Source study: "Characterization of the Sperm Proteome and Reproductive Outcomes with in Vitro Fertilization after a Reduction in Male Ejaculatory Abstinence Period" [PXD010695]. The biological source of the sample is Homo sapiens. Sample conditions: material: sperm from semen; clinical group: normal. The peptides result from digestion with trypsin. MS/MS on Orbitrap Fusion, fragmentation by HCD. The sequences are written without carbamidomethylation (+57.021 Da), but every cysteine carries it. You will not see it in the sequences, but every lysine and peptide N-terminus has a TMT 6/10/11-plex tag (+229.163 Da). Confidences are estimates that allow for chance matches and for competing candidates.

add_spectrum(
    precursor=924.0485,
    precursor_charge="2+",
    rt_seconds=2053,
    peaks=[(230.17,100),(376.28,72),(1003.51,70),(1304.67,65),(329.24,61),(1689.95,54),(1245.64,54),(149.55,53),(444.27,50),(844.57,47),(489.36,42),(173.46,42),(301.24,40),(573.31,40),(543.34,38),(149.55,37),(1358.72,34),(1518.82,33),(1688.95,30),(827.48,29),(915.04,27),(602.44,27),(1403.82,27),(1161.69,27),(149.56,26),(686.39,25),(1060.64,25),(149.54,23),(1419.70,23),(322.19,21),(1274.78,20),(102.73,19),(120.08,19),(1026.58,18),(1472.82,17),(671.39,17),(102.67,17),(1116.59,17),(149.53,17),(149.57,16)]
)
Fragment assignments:
y1 +K	376.28
y2 +L	489.36
y3 +I	602.44
y5 +LE	844.57
y7 +TD	1060.64
y8 +T	1161.69
y9 +L	1274.78
y10 +E	1403.82
b1 +V	329.24
b2 +D	444.27
b3 +E	573.31
b4 +L	686.39
b7 +TTD	1003.51
b8 +L	1116.59
b9 +E	1245.64
b10 +I	1358.72
a1	301.24
p-H2O 2+	915.04
whole tag	230.17
Best match: VDELTTDLEILK
Assignment confidence: strong
Modified residues: only the fixed ones; Theoretical neutral mass: 1846.0705 Da; Explained intensity: 57%; Backbone bonds with an ion: 10 of 11; Protein: Dynactin subunit 1 (DCTN1, Q14203); Position in protein: 332-343